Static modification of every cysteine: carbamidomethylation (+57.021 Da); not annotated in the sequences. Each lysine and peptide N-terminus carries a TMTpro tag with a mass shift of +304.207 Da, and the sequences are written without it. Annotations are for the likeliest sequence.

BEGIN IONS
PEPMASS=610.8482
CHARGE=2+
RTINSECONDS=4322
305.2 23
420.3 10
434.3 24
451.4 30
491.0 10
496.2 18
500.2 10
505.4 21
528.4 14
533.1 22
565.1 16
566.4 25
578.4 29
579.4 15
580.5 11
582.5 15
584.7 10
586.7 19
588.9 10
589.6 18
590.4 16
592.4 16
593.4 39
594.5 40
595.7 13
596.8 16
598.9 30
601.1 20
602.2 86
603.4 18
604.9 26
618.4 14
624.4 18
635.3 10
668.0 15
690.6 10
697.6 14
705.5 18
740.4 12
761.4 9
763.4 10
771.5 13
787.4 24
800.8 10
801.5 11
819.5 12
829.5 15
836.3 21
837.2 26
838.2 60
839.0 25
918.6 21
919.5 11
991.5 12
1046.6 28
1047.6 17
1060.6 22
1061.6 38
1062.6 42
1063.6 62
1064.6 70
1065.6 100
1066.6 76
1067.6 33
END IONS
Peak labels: 603.4 = y5 | 787.4 = y7 | 434.3 = b1 | 505.4 = b2 | 618.4 = b3 | 705.5 = b4 | 819.5 = b5 | 918.6 = b6 | 1046.6 = b7 | 801.5 = b5-18 | 602.2 = precursor-18(2+) | 919.5 = b6+i | 1047.6 = b7+i
Call: EALSNVQR (99%)
Chemical formula: C45[13C]7H90N14[15N]2O17; Cleavages seen: 7 of 7; Species: Homo sapiens; Order not shown by the fragments: none

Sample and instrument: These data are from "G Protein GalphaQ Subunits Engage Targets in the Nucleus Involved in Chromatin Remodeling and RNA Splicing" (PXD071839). The material is from Homo sapiens. The sample: strain: HEK293A; material: cells; extract: streptavidin pulldown of biotinylated proteins; multiplexed conditions: Galphaq(Q209L)-TurboID, Galphaq(wild type)-TurboID, TurboID-CaaX control. Peptides were produced with trypsin as the protease. Run on Orbitrap Fusion, fragmented with CID. Expect fragment mass errors of up to 0.5 m/z.